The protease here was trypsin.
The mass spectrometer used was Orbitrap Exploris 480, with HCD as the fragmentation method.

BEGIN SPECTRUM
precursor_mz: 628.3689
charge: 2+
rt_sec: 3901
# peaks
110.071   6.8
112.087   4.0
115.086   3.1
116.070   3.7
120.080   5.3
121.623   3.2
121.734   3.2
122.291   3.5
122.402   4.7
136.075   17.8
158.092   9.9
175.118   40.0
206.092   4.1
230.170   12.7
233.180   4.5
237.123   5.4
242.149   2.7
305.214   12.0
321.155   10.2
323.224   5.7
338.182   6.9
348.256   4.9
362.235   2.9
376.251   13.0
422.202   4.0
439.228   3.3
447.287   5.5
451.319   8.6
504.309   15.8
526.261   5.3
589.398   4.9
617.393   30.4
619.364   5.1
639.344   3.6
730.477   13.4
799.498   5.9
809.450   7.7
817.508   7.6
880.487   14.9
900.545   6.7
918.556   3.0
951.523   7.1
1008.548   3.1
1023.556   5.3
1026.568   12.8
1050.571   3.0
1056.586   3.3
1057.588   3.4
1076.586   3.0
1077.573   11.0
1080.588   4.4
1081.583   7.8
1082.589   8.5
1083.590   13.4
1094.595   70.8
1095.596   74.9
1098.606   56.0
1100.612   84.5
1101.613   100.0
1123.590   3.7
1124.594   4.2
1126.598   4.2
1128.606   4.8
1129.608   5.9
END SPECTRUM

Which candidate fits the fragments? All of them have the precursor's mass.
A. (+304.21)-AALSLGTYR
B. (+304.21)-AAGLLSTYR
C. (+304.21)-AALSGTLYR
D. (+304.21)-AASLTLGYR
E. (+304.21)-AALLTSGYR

Answer: B

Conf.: 99%
Fragment annotation:
m/z 112.087: immonium R-NH3
m/z 136.075: immonium Y
m/z 158.092: y1-NH3
m/z 175.118: y1
m/z 242.149: internal AGL
m/z 305.214: whole tag
m/z 321.155: y2-NH3
m/z 338.182: y2
m/z 348.256: a1
m/z 376.251: b1
m/z 422.202: y3-NH3
m/z 439.228: y3
m/z 447.287: b2
m/z 504.309: b3
m/z 526.261: y4
m/z 589.398: a4
m/z 617.393: b4
m/z 619.364: parent-H2O++
m/z 639.344: y5
m/z 730.477: b5
m/z 799.498: b6-H2O
m/z 809.450: y7
m/z 817.508: b6
m/z 880.487: y8
m/z 900.545: b7-H2O
m/z 918.556: b7